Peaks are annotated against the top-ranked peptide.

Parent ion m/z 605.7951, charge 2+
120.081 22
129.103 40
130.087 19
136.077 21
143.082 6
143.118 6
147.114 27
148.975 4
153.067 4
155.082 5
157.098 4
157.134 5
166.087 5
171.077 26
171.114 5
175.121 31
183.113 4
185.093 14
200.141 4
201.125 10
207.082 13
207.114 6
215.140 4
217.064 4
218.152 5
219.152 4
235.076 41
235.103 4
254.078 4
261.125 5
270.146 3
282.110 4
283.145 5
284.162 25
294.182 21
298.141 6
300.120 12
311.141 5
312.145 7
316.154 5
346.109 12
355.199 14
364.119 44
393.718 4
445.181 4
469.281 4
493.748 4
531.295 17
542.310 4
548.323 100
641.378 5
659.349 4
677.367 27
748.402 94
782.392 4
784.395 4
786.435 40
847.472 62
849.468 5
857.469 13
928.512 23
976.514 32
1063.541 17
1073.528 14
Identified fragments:
  136.077 imm Y
  143.118 VA-28 internal
  171.077 b2-64
  171.114 VA internal
  175.121 y1
  207.082 a2
  217.064 b2-18
  235.076 b2
  261.125 PY internal
  298.141 AEP internal
  300.120 b3-64
  316.154 SEV internal
  346.109 b3-18
  364.119 b3
  445.181 b4-18
  531.295 y4-17
  548.323 y4
  659.349 y5-18
  677.367 y5
  748.402 y6
  847.472 y7
  976.514 y8
  1063.541 y9
Ranked matches:
* M[Oxidation]SEVAEPYIR (prob. 0.99)
Molecular formula: C52H83N13O18S | Calculated mass: 1209.5700 Da | Mass error: +4.7 ppm | Explained intensity: 59% | Backbone bonds with an ion: 7 of 9 | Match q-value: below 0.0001 | Order not fixed by the main ion series: P7-I9

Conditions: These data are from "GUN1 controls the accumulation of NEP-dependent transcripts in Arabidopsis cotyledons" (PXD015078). Sample source (organism): Arabidopsis thaliana. Digestion enzyme: trypsin. Instrument of acquisition: Q Exactive.